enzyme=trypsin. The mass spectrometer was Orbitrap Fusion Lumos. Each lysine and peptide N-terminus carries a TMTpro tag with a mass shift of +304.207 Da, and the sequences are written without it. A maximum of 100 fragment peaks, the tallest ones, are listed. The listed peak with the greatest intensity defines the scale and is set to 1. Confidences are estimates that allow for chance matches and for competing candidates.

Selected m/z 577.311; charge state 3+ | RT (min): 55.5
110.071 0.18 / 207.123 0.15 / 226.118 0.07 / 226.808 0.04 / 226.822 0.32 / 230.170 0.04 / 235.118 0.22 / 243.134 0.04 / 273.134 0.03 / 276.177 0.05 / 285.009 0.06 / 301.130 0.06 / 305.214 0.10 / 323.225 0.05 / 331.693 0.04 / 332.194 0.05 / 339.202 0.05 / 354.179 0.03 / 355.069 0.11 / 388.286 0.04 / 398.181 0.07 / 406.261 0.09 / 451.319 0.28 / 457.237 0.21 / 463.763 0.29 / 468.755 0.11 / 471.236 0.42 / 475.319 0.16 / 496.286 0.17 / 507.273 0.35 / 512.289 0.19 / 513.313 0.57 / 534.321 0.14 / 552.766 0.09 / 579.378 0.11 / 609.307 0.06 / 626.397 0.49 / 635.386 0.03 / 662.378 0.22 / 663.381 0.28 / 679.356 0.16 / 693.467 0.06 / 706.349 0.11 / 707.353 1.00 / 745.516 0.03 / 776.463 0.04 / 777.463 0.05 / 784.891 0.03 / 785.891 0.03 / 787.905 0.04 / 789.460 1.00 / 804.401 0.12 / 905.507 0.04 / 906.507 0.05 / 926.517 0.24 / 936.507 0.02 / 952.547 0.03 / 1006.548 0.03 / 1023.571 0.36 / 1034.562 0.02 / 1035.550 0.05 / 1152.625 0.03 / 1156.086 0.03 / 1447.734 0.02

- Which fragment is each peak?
  imm H	110.071
PH-28 internal	207.123
PQ internal	226.118
PH internal	235.118
HY-28 internal	273.134
HY internal	301.130
whole tag	305.214
LPQ internal	339.202
PHY internal	398.181
y7^2+	463.763
b6^2+	471.236
y4-17	496.286
b2	507.273
y8^2+	512.289
y4	513.313
b7^2+	552.766
b8^2+	609.307
y5	626.397
a4	679.356
b4	707.353
y6	789.460
b5	804.401
y7	926.517
y8-17	1006.548
y8	1023.571

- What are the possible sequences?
  1) SDAEPHYLPQLR, probability 99%

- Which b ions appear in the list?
  b2, b4, b5, b6, b7 and b8.

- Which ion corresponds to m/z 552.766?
  m/z 552.766, ion b7^2+, the first 7 residues (SDAEPHY), charge 2+.

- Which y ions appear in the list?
  y4, y5, y6, y7 and y8.